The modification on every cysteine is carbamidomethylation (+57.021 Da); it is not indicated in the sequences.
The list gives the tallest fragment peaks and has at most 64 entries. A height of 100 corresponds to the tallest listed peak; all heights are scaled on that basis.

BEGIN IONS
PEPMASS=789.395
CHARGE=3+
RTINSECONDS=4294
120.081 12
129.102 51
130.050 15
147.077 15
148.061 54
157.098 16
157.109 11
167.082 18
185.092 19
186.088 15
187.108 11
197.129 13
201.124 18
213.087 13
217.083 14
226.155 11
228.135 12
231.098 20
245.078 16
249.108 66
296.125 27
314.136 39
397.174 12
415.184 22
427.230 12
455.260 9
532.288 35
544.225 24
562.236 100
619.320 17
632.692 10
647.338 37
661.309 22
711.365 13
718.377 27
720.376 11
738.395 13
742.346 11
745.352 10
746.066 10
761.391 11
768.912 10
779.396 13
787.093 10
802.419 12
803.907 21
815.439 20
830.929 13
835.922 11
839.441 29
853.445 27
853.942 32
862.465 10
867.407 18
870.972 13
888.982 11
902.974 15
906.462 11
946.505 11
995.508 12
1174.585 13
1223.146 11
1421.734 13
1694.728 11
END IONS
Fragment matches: y1 +E (148.061), y2 +T (249.108), y5 +PSE (562.236), y6 +V (661.309), b4 (532.288), b5 +S (619.320), b6 +T (720.376), b7 +M(+15.99) (867.407), b8 +K (995.508), b12 (1421.734), b12²⁺ (711.365), b14²⁺ +QG (803.907), b15²⁺ +V (853.445), b16²⁺ +V (902.974), y1-H2O (130.050), y2-H2O (231.098), y5-H2O (544.225), int PSE-H2O (296.125), int PSE (314.136), int PSET (415.184), int QNAL (427.230), Imm-F (120.081), b15²⁺ 13C (853.942)
Rank 1: DRFLSTM(+15.99)KQNALQGVVPSETE
ID confidence: very high, 99%
Other possibilities: nothing close
PTMs: oxidation on M7

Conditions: Proteins were digested with Asp-N. Peptides were fragmented with HCD and the spectra were recorded on Orbitrap Exploris 480.